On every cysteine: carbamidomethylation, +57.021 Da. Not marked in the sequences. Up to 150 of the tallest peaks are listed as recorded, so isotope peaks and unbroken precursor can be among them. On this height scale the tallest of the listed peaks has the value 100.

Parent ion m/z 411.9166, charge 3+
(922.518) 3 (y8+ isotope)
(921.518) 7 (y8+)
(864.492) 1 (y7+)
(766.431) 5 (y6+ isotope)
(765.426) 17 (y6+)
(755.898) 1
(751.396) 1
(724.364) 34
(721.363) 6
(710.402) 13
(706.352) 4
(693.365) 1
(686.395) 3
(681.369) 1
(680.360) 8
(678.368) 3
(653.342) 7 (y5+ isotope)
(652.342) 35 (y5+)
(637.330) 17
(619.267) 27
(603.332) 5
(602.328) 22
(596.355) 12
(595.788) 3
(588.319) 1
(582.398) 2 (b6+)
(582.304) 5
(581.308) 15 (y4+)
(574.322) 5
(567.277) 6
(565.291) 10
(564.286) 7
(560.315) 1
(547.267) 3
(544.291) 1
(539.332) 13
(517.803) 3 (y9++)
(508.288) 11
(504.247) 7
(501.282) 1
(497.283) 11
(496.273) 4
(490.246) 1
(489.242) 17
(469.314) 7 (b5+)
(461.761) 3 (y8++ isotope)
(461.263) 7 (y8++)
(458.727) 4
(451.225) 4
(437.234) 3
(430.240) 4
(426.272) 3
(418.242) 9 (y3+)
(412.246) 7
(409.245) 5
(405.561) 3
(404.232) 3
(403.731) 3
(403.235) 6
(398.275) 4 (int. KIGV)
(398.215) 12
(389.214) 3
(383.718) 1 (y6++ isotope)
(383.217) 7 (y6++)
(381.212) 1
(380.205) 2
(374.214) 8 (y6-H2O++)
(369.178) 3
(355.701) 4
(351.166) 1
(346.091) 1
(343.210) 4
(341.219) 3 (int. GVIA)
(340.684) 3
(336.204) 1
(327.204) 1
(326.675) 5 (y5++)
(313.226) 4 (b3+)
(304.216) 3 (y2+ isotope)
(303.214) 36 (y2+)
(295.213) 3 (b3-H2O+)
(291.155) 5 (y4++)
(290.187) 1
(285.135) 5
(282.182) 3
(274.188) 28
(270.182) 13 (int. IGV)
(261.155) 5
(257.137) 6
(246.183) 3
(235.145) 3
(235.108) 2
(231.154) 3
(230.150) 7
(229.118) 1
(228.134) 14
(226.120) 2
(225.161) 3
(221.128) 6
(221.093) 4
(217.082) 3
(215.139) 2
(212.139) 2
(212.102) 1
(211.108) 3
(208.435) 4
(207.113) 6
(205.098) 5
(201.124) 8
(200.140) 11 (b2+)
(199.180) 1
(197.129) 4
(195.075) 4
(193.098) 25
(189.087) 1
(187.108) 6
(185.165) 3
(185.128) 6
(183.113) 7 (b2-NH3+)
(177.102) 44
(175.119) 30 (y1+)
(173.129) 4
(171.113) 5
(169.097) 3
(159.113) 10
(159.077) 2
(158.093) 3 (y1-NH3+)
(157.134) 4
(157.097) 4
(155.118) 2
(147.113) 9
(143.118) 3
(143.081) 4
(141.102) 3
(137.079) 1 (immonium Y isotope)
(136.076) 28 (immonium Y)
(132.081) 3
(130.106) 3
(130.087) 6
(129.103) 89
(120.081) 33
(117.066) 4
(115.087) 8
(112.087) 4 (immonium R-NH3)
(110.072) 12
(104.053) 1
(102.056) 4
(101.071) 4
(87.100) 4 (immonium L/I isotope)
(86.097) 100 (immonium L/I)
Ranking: {"AKIGVIAYDKR": "99%"}
Modified residues: none; Share of listed intensity explained: 34%; Source protein: Transcription termination/antitermination protein NusA (nusA, A0AA88Z5J6); Precursor neutral mass: 1232.728 Da

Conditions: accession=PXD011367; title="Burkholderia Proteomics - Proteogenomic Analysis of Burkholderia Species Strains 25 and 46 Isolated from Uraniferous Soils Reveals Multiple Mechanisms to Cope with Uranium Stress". Species sampled: Burkholderia sp. H5.7(2011). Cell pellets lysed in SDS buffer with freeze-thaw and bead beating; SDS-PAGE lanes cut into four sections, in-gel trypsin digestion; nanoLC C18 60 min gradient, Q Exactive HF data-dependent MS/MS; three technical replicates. Experimental condition: strain: SRS-46; genome: SAMN08567954; material: cells; treatment: untreated (no uranium); dose: 0 µM uranium; time: 1 day; medium: 4 M medium with 0.04% yeast extract. Digested with trypsin.